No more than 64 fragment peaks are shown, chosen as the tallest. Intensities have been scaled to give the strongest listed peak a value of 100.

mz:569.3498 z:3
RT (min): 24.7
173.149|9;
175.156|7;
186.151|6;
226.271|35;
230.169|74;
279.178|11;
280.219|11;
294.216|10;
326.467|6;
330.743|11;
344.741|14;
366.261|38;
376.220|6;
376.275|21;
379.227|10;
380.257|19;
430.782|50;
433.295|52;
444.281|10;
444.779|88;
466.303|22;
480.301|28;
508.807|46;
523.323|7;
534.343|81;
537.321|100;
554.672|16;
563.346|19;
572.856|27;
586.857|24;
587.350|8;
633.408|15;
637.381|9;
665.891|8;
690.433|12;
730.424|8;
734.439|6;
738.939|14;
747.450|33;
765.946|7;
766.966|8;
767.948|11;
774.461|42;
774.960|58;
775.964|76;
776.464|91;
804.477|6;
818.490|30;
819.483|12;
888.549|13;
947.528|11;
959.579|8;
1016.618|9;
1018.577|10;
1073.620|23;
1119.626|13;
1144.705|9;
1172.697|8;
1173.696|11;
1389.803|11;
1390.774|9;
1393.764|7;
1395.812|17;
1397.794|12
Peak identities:
376.275 y1
433.295 y2
534.343 y3
633.408 y4
690.433 y5
747.450 y6
818.490 y7
947.528 y8
1018.577 y9
1119.626 y10
294.216 b1 2+
344.741 b2 2+
380.257 b3 2+
888.549 b4
444.779 b4 2+
959.579 b5
480.301 b5 2+
1016.618 b6
508.807 b6 2+
1073.620 b7
537.321 b7 2+
1172.697 b8
586.857 b8 2+
637.381 b9 2+
665.891 b10 2+
730.424 y6-NH3
1144.705 a8
563.346 precursor-H2O 3+
230.169 intact tag
1173.696 b8 13C
Call: [+229.1629]-K[+229.1629]TAEAGGVTGK[+229.1629]
Posterior probability: 99%
Runners-up: none close
Chemical formula: C66[13C]12H135N16[15N]3O22 | Theoretical neutral mass: 1705.0343 Da | Mass error: -3.9 ppm | Bonds covered: 10 of 10 | Protein match: Poly [ADP-ribose] polymerase 1 (PARP1, P09874) | Measured neutral mass: 1705.028 Da | Order not shown by the fragments: none

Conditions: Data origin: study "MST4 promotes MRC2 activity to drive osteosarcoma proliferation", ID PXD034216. Species of origin: Homo sapiens. Sample details: strain: SaOS-2; material: osteosarcoma cells; tmt mix: MST4 overexpression and empty vector control, three replicates each. The digesting enzyme was trypsin. Instrument: Orbitrap Fusion (fragmentation by HCD).